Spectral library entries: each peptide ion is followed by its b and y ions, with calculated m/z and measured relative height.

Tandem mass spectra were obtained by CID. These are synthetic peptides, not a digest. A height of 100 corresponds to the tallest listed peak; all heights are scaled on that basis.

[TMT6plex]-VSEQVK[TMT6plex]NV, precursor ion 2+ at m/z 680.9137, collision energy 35
329.239:16 = b(1)
416.271:7 = b(2)
473.282:1 = y(6) 2+
516.798:4 = y(7) 2+
545.313:17 = b(3)
565.353:52 = b(6) 2+
589.387:21 = y(3)
622.374:100 = b(7) 2+
673.372:12 = b(4)
688.456:6 = y(4)
772.440:12 = b(5)
816.514:15 = y(5)
945.557:7 = y(6)
1032.589:43 = y(7)

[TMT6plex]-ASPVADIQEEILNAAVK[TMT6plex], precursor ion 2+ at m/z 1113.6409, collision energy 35
376.276:30 = y(1)
388.239:15 = b(2)
475.344:19 = y(2)
485.292:3 = b(3)
546.381:22 = y(3)
584.361:18 = b(4)
617.418:16 = y(4)
655.398:17 = b(5)
672.390:2 = y(10) 2+
731.461:25 = y(5)
770.425:100 = b(6)
844.545:31 = y(6)
883.509:25 = b(7)
920.025:4 = y(15) 2+
957.629:20 = y(7)
963.541:3 = y(16) 2+
1011.567:20 = b(8)
1086.672:19 = y(8)
1140.610:16 = b(9)
1215.715:17 = y(9)
1269.652:28 = b(10)
1343.773:15 = y(10)
1382.736:29 = b(11)
1456.857:61 = y(11)
1495.821:23 = b(12)
1571.884:19 = y(12)
1609.864:14 = b(13)
1642.921:14 = y(13)
1680.901:20 = b(14)
1741.990:3 = y(14)
1751.938:18 = b(15)
1839.042:23 = y(15)
1851.006:21 = b(16)
1926.074:11 = y(16)

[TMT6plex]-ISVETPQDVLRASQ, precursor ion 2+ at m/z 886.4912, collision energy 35
343.254:22 = b(1)
430.286:25 = b(2)
461.247:5 = y(4)
529.355:19 = b(3)
557.796:2 = y(10) 2+
574.331:5 = y(5)
658.397:70 = b(4)
673.399:100 = y(6)
715.368:12 = y(13) 2+
734.422:35 = b(11) 2+
759.445:63 = b(5)
769.941:18 = b(12) 2+
788.426:7 = y(7)
813.457:40 = b(13) 2+
916.485:2 = y(8)
984.556:7 = b(7)
1013.537:62 = y(9)
1099.583:79 = b(8)
1114.585:49 = y(10)
1198.652:11 = b(9)
1243.628:23 = y(11)
1311.736:7 = b(10)
1342.696:13 = y(12)
1429.728:47 = y(13)